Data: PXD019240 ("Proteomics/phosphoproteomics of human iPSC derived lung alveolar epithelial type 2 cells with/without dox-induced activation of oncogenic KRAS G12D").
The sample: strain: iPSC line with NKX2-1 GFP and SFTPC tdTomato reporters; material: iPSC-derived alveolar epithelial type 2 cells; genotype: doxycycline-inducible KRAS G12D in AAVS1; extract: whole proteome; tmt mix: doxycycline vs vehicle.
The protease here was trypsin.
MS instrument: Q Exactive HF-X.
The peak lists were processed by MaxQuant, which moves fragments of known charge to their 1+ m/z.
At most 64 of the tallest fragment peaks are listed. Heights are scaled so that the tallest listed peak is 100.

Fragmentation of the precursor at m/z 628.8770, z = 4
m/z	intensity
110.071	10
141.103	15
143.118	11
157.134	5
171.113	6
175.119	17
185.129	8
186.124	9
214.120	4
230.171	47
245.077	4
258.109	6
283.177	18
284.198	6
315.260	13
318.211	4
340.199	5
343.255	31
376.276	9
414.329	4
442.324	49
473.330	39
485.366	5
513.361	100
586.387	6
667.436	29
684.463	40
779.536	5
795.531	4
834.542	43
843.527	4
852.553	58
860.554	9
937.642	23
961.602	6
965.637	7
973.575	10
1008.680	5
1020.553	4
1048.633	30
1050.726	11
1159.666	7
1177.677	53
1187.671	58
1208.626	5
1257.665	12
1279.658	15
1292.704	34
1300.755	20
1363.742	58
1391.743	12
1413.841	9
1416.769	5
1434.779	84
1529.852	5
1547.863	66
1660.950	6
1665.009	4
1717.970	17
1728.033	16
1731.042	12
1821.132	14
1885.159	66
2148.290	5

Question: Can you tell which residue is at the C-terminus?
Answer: R = arginine.

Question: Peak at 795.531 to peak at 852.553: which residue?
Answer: Spacing 57.022 -> glycine (G), residue mass 57.021.

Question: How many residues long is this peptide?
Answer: Its length is 21 residues.

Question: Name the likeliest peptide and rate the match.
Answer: IVAPGK(+229.16)GILAADESTGSIAK(+229.16)R
Assignment confidence: confident, 99%
Also possible: nothing close

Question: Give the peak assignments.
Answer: 1434.779 = y12 | 1547.863 = y13 | 852.553 = b7 | 1363.742 = y11 | 1177.677 = y9 | 230.171 = whole tag | 834.542 = b7-H2O | 1292.704 = y10 | 1048.633 = y8 | 937.642 = a8 | 175.119 = y1 | 1717.970 = y15 | 143.118 = VA-CO internal | 860.554 = y6 | 185.129 = LA internal | 965.637 = b8 | 1159.666 = y9-H2O | 284.198 = b3 | 258.109 = AAD internal | 961.602 = y7 | 586.387 = y3-NH3 | 1660.950 = y14 | 171.113 = VA internal | 1529.852 = y13-H2O | 1416.769 = y12-H2O | 157.134 = LA-CO internal | 843.527 = y6-NH3 | 795.531 = b6 | 245.077 = DE internal

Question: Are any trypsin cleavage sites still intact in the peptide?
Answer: Yes: after K6 and K20 (2 in all).

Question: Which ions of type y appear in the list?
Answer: y1, y6, y7, y8, y9, y10, y11, y12, y13, y14 and y15.

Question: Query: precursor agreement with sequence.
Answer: Computed m/z 628.8770, giving 0.0 ppm error.

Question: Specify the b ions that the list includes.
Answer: b3, b6, b7 and b8.